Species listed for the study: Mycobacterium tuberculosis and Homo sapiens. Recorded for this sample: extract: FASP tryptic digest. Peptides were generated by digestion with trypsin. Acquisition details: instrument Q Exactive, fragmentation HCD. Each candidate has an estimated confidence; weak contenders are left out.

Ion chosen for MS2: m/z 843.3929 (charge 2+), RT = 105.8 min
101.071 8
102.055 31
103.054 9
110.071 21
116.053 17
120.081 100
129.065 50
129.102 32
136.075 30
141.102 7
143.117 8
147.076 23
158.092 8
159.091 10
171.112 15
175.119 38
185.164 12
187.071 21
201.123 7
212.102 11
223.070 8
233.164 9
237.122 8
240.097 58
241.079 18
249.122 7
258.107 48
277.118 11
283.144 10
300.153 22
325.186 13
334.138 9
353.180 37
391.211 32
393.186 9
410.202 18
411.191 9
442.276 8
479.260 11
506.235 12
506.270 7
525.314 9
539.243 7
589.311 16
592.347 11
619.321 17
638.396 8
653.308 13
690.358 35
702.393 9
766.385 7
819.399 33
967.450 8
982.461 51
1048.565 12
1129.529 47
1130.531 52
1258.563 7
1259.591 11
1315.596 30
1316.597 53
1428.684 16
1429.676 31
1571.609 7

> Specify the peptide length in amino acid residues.
Length: 14 residues.

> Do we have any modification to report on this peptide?
The answer is no.

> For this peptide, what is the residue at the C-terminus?
Arginine (R).

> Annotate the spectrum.
120.081 (imm(F)), 240.097 (b2-H2O), 1130.531 (y9 isotope), 982.461 (y8), 258.107 (b2), 1129.529 (y9), 175.119 (y1), 353.180 (b3-H2O), 690.358 (y6), 819.399 (y7), 391.211 (y3), 102.055 (a1), 1315.596 (y11), 136.075 (imm(Y)), 300.153 (int LGE), 187.071 (int GE), 410.202 (y7²⁺), 241.079 (b2-NH3), 619.321 (y5), 1428.684 (y12), 171.112 (int LG), 506.235 (y4), 277.118 (int EF), 411.191 (b4-NH3), 334.138 (int GEF), 101.071 (imm(Q)), 158.092 (y1-NH3), 143.117 (int LG-CO), 539.243 (b5-H2O), 1258.563 (y10), 249.122 (int EF-CO)

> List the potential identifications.
1. EQLGEFYEALDCLR | secure